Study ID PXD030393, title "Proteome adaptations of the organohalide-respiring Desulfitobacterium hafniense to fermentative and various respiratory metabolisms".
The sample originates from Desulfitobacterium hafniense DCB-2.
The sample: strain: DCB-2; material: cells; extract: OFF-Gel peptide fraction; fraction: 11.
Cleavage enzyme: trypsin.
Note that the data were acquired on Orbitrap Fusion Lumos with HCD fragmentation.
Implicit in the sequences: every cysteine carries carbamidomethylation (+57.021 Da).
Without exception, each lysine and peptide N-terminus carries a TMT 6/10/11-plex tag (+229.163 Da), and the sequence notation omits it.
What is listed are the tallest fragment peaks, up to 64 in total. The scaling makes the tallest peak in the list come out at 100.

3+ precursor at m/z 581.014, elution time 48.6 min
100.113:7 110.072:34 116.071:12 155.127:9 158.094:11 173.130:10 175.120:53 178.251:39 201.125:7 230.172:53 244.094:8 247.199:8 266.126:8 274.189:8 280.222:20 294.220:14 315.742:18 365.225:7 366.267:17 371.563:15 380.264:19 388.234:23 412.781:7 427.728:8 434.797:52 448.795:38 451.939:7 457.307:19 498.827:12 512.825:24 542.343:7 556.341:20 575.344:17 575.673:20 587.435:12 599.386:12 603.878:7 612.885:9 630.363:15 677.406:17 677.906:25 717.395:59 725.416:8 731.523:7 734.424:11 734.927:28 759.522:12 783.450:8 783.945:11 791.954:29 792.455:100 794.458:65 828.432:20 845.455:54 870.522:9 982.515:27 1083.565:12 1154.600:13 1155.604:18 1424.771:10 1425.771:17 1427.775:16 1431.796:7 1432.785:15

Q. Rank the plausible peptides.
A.
1) KATHQSLENVR (confidence 99%)

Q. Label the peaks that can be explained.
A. 717.395: y6, 845.455: y7, 230.172: whole tag, 175.120: y1, 448.795: b4^2, 110.072: H immonium, 982.515: y8, 677.906: b8^2+i, 512.825: b5^2, 388.234: y3, 556.341: b6^2, 828.432: y7-NH3, 575.673: precursor-NH3^3+i, 380.264: b3^2, 1155.604: y10+i, 677.406: b8^2, 575.344: precursor-NH3^3, 630.363: y5, 294.220: b1^2, 1154.600: y10, 1083.565: y9, 759.522: b3, 587.435: b1, 158.094: y1-NH3, 734.424: b9^2, 173.130: int. SL-CO, 612.885: b7^2, 244.094: int. EN, 274.189: y2, 725.416: b9-H2O^2, 266.126: int. HQ, 603.878: b7-H2O^2, 201.125: int. SL, 731.523: a3